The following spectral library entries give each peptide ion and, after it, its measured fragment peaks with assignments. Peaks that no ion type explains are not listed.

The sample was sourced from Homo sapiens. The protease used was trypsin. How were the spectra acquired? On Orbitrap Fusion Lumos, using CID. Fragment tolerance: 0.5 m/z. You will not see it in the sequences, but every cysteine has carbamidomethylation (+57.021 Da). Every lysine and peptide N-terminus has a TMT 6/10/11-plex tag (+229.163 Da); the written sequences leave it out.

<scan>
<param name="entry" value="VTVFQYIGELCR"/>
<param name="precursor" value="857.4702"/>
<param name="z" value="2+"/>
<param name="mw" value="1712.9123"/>
<mz>329.23 430.26 529.39 634.22 676.38 804.37 848.54 910.39 967.50 968.53 1038.39 1080.51 1185.55 1266.56 1284.57 1385.59</mz>
<y>0.31 0.26 0.27 0.26 0.26 0.30 0.38 0.35 0.45 0.24 0.36 0.38 0.68 0.32 0.39 1.00</y>
<label>"b1" "b2" "b3" "y5" "b4" "b5" "p-H2O 2+" "y7" "b6" "b6 isotope" "y8" "b7" "y9" "b9" "y10" "y11"</label>
</scan>
Estimated confidence: 0.99

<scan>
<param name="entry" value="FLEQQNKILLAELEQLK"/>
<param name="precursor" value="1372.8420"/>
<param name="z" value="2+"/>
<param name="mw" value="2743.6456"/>
<mz>617.38 746.40 747.38 859.51 943.55 988.64 999.93 1059.59 1063.71 1172.66 1184.94 1285.72 1286.89 1346.74 1364.09 1398.79 1459.78 1572.85 1573.97 1685.99 1686.96 1756.00 1757.01 1870.00 1886.01 1887.10 1998.12 1999.12</mz>
<y>0.27 0.21 0.19 0.50 0.30 0.34 0.37 0.89 0.46 0.71 0.53 0.96 0.32 0.64 0.25 0.29 0.98 0.84 0.26 1.00 0.19 0.28 0.68 0.27 0.63 0.19 0.21 0.28</y>
<label>"y3" "y4" "b4" "y5" "b12 2+" "y6" "y13 2+ or b13 2+" "y7" "y14 2+" "y8" "y16 2+" "y9" "y9 isotope" "b7" "p-H2O 2+" "y10" "b8" "b9" "b9 isotope" "b10" "b10 isotope" "y11" "b11" "y12" "b12" "b12 isotope" "y13" "b13"</label>
</scan>
Estimated confidence: 0.99

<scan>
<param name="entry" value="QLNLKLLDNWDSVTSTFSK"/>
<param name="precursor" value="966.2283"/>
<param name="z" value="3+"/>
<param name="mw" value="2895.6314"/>
<mz>376.17 585.31 698.87 798.42 899.49 906.75 941.09 999.75 1084.74 1085.62 1093.82 1156.65 1209.16 1500.67</mz>
<y>0.23 0.40 0.92 0.24 0.47 1.00 0.26 0.43 0.27 0.52 0.33 0.23 0.30 0.30</y>
<label>"y1" "b3" "b8 2+" "y5" "y6" "b11 2+" "b12-H2O 2+" "b13 2+" "b15-H2O 2+" "y8" "b15 2+" "y16 2+" "b17-NH3 2+ or b17-H2O 2+" "y11"</label>
</scan>
Estimated confidence: 0.99